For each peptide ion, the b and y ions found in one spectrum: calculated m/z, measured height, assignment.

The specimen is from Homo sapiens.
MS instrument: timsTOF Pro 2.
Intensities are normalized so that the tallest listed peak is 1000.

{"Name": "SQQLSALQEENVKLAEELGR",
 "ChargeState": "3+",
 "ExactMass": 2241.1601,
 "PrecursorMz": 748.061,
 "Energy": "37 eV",
 "x": [344.156,457.241,474.267,507.801,544.273,603.310,615.310,629.344,674.347,728.376,728.394,757.894,787.431,814.436,849.955,893.471,915.526,950.013,985.495,1006.021,1014.042,1014.594,1128.637],
 "I": [298,298,282,1000,392,343,514,890,298,409,210,387,304,315,387,536,177,497,293,403,552,950,403],
 "annotation": ["b3","b4","y4","y9(2+)","b5","y5","b6","y11(2+)","y6","b13(2+)","b7","y13(2+)","y7","y14(2+)","y15(2+)","y16(2+)","y8","y17(2+)","b9","b18(2+)","y18(2+)","y9","y10"]}

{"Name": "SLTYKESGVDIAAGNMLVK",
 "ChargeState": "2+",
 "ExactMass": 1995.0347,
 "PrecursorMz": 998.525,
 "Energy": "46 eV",
 "x": [302.171,465.234,490.306,604.349,661.370,722.372,732.407,803.444,809.404,866.425,916.528,965.494,1031.555,1080.521,1130.624,1187.645,1403.720,1531.815],
 "I": [1000,763,687,161,551,525,644,508,313,449,365,297,93,195,712,491,398,568],
 "annotation": ["b3","b4","y4","y5","y6","b6","y7","y8","b7","b8","y9","b9","y10","b10","y11","y12","y14","y15"]}

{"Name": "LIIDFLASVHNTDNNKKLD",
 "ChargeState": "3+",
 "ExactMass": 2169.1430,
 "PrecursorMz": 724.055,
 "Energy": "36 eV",
 "x": [366.206,375.224,455.286,503.319,599.794,602.355,617.362,649.328,692.844,715.439,728.363,731.405,784.905,846.432,858.439,915.953,962.518,972.495,1019.060,1029.037,1061.522,1455.719],
 "I": [291,282,488,441,268,131,131,366,544,873,446,108,526,282,1000,385,404,896,239,404,319,160],
 "annotation": ["y6(2+)","y3","b4","y4","y10(2+)","b5","y5","y11(2+)","y12(2+)","b6","y13(2+)","y6","y14(2+)","y7","y15(2+)","y16(2+)","b17(2+)","y17(2+)","b18(2+)","y18(2+)","y9","y13"]}

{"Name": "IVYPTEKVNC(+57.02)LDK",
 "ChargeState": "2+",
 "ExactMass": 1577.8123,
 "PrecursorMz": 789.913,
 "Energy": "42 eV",
 "x": [375.224,376.223,473.276,535.254,574.324,649.297,703.366,748.366,876.461,1005.503,1044.572,1106.551,1203.604,1204.603,1366.667],
 "I": [64,815,745,716,454,92,461,326,347,908,227,177,1000,525,688],
 "annotation": ["y3","b3","b4","y4","b5","y5","b6","y6","y7","y8","b9","y9","y10","b10","y11"]}

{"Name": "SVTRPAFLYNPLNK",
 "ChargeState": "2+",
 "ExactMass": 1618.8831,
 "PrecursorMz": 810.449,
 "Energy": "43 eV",
 "x": [261.156,471.293,748.399,759.415,861.483,872.499,1035.562,1149.605,1359.742],
 "I": [1000,794,808,849,904,658,589,644,767],
 "annotation": ["y2","y4","y6","b7","y7","b8","b9","b10","b12"]}

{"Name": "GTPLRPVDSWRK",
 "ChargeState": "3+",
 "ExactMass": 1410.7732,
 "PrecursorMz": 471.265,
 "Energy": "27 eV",
 "x": [489.293,522.291,576.325,578.833,627.359,691.352,887.473],
 "I": [292,530,242,402,1000,416,183],
 "annotation": ["y3","y8(2+)","y4","y9(2+)","y10(2+)","y5","y7"]}

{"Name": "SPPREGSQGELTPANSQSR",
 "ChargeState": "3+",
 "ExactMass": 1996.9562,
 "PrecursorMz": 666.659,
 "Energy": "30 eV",
 "x": [380.191,513.236,569.778,591.284,620.302,662.322,711.342,716.345,759.374,761.368,839.401,860.422,907.443,973.506,1025.465,1102.549,1138.549,1159.570,1239.596],
 "I": [379,363,350,196,379,199,36,333,1000,85,36,222,343,39,131,33,190,203,29],
 "annotation": ["y7(2+)","b10(2+)","b11(2+)","y5","b12(2+)","y6","b7","y14(2+)","y7","b15(2+)","b8","y8","y17(2+)","y9","b10","y10","b11","y11","b12"]}

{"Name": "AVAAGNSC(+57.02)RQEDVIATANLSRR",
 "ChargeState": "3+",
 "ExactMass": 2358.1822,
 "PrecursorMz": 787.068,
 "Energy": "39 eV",
 "x": [313.187,358.712,418.252,444.754,501.296,550.830,572.762,630.275,679.810,716.416,817.464,887.415,888.501,1093.043,1259.543],
 "I": [465,706,217,403,1000,527,403,628,357,310,403,636,488,806,574],
 "annotation": ["b4","y6(2+)","y3","y8(2+)","y9(2+)","y10(2+)","b11(2+)","b12(2+)","b13(2+)","y6","y7","b9","y8","b21(2+)","b12"]}

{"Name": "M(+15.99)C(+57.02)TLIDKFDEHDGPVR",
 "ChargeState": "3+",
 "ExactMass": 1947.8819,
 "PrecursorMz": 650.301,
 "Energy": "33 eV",
 "x": [274.187,308.073,405.199,428.262,522.205,536.246,543.289,635.278,635.289,657.807,680.347,703.808,714.349,750.316,761.321,809.390,821.415,901.431,924.417,1071.485,1140.506,1314.607,1427.691],
 "I": [89,487,699,434,655,540,717,690,761,982,310,283,912,726,1000,522,699,920,894,203,327,832,389],
 "annotation": ["y2","b2","y7(2+)","y4","b4","y9(2+)","y5","b10(2+)","b5","y11(2+)","y6","b11(2+)","y12(2+)","b6","b12(2+)","y7","y14(2+)","y15(2+)","y8","y9","b9","y11","y12"]}